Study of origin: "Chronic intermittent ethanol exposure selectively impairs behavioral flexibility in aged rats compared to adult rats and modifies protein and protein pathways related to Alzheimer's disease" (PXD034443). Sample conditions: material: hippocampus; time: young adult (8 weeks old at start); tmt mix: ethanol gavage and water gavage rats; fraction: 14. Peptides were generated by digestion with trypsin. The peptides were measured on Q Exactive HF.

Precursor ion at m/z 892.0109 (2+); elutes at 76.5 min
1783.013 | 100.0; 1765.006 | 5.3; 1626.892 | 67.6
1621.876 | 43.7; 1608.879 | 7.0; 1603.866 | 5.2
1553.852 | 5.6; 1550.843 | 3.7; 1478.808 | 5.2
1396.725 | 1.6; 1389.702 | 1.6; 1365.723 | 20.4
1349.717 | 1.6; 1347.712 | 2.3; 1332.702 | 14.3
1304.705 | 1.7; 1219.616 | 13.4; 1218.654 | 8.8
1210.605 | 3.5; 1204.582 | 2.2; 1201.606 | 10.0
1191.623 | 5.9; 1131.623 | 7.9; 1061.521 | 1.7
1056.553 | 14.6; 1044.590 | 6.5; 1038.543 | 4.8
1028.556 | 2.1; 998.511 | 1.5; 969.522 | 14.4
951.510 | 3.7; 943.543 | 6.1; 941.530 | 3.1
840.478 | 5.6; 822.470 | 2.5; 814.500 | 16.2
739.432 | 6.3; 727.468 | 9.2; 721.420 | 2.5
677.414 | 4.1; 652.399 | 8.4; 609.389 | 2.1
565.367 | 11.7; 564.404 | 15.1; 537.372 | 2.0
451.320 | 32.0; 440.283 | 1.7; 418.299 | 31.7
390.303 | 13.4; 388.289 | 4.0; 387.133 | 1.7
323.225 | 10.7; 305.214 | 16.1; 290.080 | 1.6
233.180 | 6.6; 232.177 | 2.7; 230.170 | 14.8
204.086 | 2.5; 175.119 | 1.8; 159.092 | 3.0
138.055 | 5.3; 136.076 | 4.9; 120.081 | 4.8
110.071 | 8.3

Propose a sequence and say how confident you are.
(+304.21)-IFSSTESYLK(+304.21) (prob. 0.99)

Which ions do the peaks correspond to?
immonium F	120.081
immonium Y	136.076
intact tag	305.214
a(1)	390.303
b(1)	418.299
y(1)	451.320
a(2)	537.372
y(2)	564.404
b(2)	565.367
b(3)	652.399
b(4)-H2O	721.420
y(3)	727.468
b(4)	739.432
y(4)	814.500
b(5)-H2O	822.470
b(5)	840.478
a(6)	941.530
y(5)	943.543
b(6)-H2O	951.510
b(6)	969.522
a(7)	1028.556
b(7)-H2O	1038.543
y(6)	1044.590
b(7)	1056.553
y(7)	1131.623
a(8)	1191.623
b(8)-H2O	1201.606
y(8)	1218.654
b(8)	1219.616
a(9)	1304.705
b(9)	1332.702
y(9)-H2O	1347.712
y(9)	1365.723
prec	1783.013

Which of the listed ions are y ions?
y1, y2, y3, y4, y5, y6, y7, y8 and y9.

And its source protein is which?
Nuclear cap-binding protein subunit 1 (Ncbp1, Q56A27), residues 195 to 204.